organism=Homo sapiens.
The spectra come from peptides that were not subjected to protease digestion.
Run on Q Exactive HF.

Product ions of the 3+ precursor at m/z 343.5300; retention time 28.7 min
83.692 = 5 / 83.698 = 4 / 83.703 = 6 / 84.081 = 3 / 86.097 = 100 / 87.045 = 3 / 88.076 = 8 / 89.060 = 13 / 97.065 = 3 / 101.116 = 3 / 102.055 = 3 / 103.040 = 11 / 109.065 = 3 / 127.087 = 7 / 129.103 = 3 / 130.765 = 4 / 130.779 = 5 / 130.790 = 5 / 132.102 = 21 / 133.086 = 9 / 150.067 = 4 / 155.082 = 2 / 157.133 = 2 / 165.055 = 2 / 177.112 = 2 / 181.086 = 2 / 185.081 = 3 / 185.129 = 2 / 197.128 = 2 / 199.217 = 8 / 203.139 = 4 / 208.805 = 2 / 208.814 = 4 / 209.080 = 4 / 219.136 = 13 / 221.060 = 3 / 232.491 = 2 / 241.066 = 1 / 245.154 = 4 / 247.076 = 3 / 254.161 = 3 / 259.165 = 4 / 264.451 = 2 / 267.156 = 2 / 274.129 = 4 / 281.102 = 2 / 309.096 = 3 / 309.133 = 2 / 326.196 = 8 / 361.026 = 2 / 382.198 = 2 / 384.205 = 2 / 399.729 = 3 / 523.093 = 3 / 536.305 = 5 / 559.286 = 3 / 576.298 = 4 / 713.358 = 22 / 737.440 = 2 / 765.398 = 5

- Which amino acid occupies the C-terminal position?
  Leucine or isoleucine, i.e. L/I.

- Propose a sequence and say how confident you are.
  GPHQRHIAL
Probability: 99%

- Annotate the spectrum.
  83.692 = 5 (none) / 83.698 = 4 (none) / 83.703 = 6 (none) / 84.081 = 3 (none) / 86.097 = 100 (imm L/I) / 87.045 = 3 (none) / 88.076 = 8 (none) / 89.060 = 13 (none) / 97.065 = 3 (none) / 101.116 = 3 (none) / 102.055 = 3 (none) / 103.040 = 11 (none) / 109.065 = 3 (none) / 127.087 = 7 (a2) / 129.103 = 3 (none) / 130.765 = 4 (none) / 130.779 = 5 (none) / 130.790 = 5 (none) / 132.102 = 21 (y1) / 133.086 = 9 (none) / 150.067 = 4 (none) / 155.082 = 2 (b2) / 157.133 = 2 (none) / 165.055 = 2 (none) / 177.112 = 2 (none) / 181.086 = 2 (none) / 185.081 = 3 (none) / 185.129 = 2 (y2-H2O) / 197.128 = 2 (none) / 199.217 = 8 (none) / 203.139 = 4 (y2) / 208.805 = 2 (none) / 208.814 = 4 (none) / 209.080 = 4 (none) / 219.136 = 13 (none) / 221.060 = 3 (none) / 232.491 = 2 (none) / 241.066 = 1 (none) / 245.154 = 4 (none) / 247.076 = 3 (none) / 254.161 = 3 (none) / 259.165 = 4 (none) / 264.451 = 2 (none) / 267.156 = 2 (none) / 274.129 = 4 (b3-H2O) / 281.102 = 2 (none) / 309.096 = 3 (none) / 309.133 = 2 (none) / 326.196 = 8 (none) / 361.026 = 2 (none) / 382.198 = 2 (none) / 384.205 = 2 (none) / 399.729 = 3 (none) / 523.093 = 3 (none) / 536.305 = 5 (none) / 559.286 = 3 (int. HQRH) / 576.298 = 4 (b5) / 713.358 = 22 (b6) / 737.440 = 2 (y6) / 765.398 = 5 (none)

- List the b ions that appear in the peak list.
  b2, b5 and b6.

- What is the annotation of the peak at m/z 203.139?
  m/z 203.139 is identified as y2, representing the last 2 residues (AL), charge 1+.

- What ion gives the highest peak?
  The peak at m/z 86.097 belongs to imm L/I, i.e. the immonium ion of leucine or isoleucine.

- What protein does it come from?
  DNA-directed RNA polymerase I subunit RPA43 (POLR1F, Q3B726), residues 51 to 59.